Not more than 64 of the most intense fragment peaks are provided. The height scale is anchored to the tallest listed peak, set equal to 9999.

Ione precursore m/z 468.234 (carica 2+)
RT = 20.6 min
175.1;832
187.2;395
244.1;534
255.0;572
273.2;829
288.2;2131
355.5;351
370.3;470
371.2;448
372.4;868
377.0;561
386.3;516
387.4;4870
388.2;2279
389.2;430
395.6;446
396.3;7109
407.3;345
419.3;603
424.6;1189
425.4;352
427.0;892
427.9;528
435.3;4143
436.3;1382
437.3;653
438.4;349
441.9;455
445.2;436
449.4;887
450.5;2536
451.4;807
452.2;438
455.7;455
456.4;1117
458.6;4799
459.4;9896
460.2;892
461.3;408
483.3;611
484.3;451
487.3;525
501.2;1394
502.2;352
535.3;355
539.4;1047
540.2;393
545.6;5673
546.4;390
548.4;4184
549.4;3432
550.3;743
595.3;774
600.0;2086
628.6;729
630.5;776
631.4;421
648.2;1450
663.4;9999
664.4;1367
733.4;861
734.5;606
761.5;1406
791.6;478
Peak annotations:
175.1: y1
273.2: b3
288.2: y2
396.3: y6 2+
435.3: y3
436.3: y3 13C
459.4: prec-H2O 2+
483.3: b5-H2O
501.2: b5
502.2: b5 13C
548.4: y4
648.2: b6
663.4: y5
664.4: y5 13C
761.5: b7
Suggested sequence: SGQDLM(+15.99)IR
Confidence: 99%
Other candidates: -
Mods: oxidation on M6; Molecular formula: C37H66N12O14S; Bond coverage: 6 of 7; Neutral mass: 934.453 Da

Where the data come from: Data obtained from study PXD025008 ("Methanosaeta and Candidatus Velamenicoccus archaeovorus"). Recorded for this sample: run type: fraction series; organism: Methanosaeta and Candidatus Velamenicoccus archaeovorus (enrichment culture); material: cells; medium: methanogenic medium with limonene as carbon source; extract: 10 000 S pellet (10kS cells); fraction: gel slice 02. The digesting enzyme was trypsin. The spectra come from LTQ Orbitrap Velos, and fragmentation was by CID. Expect fragment mass errors of up to 0.5 m/z.